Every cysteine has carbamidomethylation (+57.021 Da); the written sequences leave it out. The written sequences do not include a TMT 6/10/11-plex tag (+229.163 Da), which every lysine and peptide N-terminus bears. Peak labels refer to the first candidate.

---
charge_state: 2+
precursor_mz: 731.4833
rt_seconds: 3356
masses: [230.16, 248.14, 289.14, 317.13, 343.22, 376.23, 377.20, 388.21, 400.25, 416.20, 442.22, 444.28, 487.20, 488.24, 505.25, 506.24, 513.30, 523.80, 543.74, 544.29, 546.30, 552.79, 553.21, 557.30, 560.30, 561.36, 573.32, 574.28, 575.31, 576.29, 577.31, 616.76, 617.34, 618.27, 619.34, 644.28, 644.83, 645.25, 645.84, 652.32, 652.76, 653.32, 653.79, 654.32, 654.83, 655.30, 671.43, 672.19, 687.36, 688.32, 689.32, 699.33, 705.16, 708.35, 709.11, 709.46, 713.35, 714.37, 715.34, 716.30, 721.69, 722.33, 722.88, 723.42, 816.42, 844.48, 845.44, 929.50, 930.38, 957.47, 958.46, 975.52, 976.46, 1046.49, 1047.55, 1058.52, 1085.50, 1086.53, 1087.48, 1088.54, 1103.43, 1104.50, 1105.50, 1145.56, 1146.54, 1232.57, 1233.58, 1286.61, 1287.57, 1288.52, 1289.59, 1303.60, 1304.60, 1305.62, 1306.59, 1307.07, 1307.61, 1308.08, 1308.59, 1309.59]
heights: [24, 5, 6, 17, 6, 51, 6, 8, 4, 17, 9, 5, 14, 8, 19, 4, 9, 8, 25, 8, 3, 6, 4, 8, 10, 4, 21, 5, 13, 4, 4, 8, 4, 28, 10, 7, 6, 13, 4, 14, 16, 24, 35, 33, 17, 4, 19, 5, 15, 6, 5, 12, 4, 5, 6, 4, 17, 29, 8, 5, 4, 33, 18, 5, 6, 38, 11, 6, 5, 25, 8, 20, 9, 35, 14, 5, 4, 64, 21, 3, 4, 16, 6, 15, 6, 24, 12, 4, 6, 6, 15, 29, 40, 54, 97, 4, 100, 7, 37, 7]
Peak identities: 376.23 is y1 +K, 505.25 is y2 +E, 618.27 is y3 +L, 975.52 is y4 +K, 1046.49 is y5 +A, 523.80 is y5^2+, 1145.56 is y6 +V, 573.32 is y6^2+, 317.13 is b1 +S, 416.20 is b2 +V, 487.20 is b3 +A, 844.48 is b4 +K, 957.47 is b5 +L, 1086.53 is b6 +E, 543.74 is b6^2+, 289.14 is a1, 388.21 is a2, 816.42 is a4, 929.50 is a5, 722.33 is prec-H2O^2+, 377.20 is y1 isotope, 506.24 is y2 isotope, 619.34 is y3 isotope, 845.44 is b4 isotope, 976.46 is y4 isotope, 1047.55 is y5 isotope, 1087.48 is b6 isotope, 1146.54 is y6 isotope
Best candidate: SVAKLEK (95%)
Mods: only the fixed ones | Elemental formula: C58[13C]12H123N12[15N]3O17 | Mass error: -1.0 ppm | Explained intensity: 35% | Neutral mass: 1460.952 Da | Order not shown by the fragments: none

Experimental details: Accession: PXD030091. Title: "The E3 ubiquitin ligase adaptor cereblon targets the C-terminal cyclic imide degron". The study covers Homo sapiens and Bos taurus. Sample details: strain: MM.1S; material: cells. The protease used was trypsin. The spectra come from Orbitrap Fusion Lumos, and fragmentation was by CID. Low-resolution MS/MS; allow 0.5 m/z on fragment masses.